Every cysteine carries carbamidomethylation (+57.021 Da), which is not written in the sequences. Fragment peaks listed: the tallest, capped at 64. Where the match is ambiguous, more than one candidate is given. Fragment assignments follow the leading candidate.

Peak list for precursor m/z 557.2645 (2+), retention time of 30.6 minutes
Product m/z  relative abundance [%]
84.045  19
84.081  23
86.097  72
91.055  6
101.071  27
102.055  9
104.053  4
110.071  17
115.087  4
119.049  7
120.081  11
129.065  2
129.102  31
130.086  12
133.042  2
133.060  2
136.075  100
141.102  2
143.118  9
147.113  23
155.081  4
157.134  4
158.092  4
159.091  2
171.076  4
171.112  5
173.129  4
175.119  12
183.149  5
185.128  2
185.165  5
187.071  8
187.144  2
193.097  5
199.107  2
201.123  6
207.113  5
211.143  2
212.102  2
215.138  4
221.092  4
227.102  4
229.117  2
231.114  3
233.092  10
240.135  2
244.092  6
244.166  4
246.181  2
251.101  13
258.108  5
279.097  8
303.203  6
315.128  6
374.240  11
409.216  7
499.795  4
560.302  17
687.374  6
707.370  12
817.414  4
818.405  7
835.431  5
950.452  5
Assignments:
147.11	y1 +K
246.18	y2 +V
303.20	y3 +G
374.24	y4 +A
560.30	y6 +GE
707.37	y7 +F
835.43	y8 +Q
950.45	y9 +D
279.10	b2 +YD
129.10	y1-H2O
130.09	y1-NH3
817.41	y8-H2O
818.41	y8-NH3
409.22	y8-H2O++
251.10	a2
258.11	internal GEA
315.13	internal GEAG
84.05	immonium E-H2O
84.08	immonium K-NH3
101.07	immonium Q
102.06	immonium E
120.08	immonium F
136.08	immonium Y
Peptide call: YDQFGEAGVK
Match probability: 99%
Elemental formula: C50H72N12O17; Calculated mass: 1112.5138 Da; Precursor mass error: +0.5 ppm; Explained intensity: 58%; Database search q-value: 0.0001; From protein: Uncharacterized protein (PANT1444_LOCUS21585, A0A7S0NGF3); Protein positions: 111-120; Precursor neutral mass: 1112.514 Da; Stretches of unproven order: G5-E6

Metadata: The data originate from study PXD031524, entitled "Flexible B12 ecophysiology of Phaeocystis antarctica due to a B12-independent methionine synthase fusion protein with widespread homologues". Organism: Phaeocystis antarctica. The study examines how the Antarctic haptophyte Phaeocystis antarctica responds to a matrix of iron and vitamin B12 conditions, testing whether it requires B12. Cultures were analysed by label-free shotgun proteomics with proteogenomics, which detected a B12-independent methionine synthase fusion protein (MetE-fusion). Enzyme: trypsin. Spectrometer: Q Exactive.